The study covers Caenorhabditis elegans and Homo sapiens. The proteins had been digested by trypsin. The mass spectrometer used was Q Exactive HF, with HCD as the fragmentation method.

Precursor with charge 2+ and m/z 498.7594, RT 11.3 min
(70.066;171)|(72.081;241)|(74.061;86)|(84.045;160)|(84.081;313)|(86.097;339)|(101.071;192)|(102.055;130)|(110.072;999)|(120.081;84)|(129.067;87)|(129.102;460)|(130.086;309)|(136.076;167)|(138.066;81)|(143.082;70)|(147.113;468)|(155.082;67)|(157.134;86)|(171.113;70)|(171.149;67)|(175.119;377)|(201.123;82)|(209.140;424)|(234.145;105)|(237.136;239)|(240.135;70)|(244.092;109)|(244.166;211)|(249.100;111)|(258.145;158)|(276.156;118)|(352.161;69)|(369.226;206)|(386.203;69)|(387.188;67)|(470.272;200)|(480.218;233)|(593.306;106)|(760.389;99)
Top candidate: HVDQIQEK
Confidence in the match: high, 99%
Error: +0.6 ppm
Backbone bonds with an ion: 6 of 7
From protein: Exocyst complex component 2 (sec-5, Q22706)
Protein positions: 701-708
Species: Caenorhabditis elegans
Fragment annotation: 72.08: V immonium, 84.05: E-18 immonium, 84.08: K-17 immonium, 86.10: L/I immonium, 101.07: Q immonium, 102.06: E immonium, 110.07: H immonium, 129.10: y1-18, 130.09: y1-17, 147.11: y1, 209.14: a2, 237.14: b2, 244.09: internal DQ, 258.15: y2-18, 276.16: y2, 352.16: b3, 386.20: y3-18, 387.19: y3-17, 480.22: b4, 593.31: b5, 760.39: y6